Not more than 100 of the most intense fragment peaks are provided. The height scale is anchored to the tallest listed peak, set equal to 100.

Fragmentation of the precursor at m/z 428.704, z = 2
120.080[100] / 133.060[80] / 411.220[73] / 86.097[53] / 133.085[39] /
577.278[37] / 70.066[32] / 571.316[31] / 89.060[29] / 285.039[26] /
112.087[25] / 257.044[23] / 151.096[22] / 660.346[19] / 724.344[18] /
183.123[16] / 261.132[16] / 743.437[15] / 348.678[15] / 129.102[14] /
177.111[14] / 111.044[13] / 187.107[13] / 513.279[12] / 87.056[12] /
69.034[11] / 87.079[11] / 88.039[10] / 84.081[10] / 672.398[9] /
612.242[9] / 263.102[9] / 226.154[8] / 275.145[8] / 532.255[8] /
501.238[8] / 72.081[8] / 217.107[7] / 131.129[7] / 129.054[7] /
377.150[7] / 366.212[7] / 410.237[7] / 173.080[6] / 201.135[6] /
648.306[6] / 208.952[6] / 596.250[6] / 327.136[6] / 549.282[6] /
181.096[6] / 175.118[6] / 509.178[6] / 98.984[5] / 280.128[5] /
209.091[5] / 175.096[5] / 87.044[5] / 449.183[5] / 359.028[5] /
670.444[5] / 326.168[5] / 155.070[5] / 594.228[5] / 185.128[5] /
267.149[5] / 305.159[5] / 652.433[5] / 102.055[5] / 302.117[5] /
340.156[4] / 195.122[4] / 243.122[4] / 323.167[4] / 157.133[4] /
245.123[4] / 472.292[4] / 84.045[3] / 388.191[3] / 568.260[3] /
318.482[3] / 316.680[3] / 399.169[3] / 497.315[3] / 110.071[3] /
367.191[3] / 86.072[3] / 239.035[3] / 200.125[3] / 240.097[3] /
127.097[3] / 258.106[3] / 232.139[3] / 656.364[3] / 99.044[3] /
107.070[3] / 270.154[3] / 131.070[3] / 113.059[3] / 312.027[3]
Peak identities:
m/z 133.06: y1
m/z 280.13: y2
m/z 226.15: b2
m/z 577.28: b5
m/z 724.34: b6
m/z 263.10: y2-17
m/z 366.21: b4-64
m/z 513.28: b5-64
m/z 660.35: b6-64
m/z 549.28: a5
m/z 302.12: int PGM[+15.9949]
m/z 449.18: int PGM[+15.9949]F
m/z 596.25: int PGM[+15.9949]FF
m/z 70.07: P immonium
m/z 84.08: K-17 immonium
m/z 87.06: N immonium
m/z 120.08: F immonium
Candidate: KPGM[+15.9949]FFN
Probability correct: 60%
Could also be: KP[+15.9949]GMFFN 15%; anything else 25%
The doubt is over which residue is modified.

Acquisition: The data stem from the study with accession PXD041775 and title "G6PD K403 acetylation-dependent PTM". Sample origin: Homo sapiens. Protein digestion was performed with trypsin. For these measurements the instrument was Q Exactive and fragmentation was done by HCD.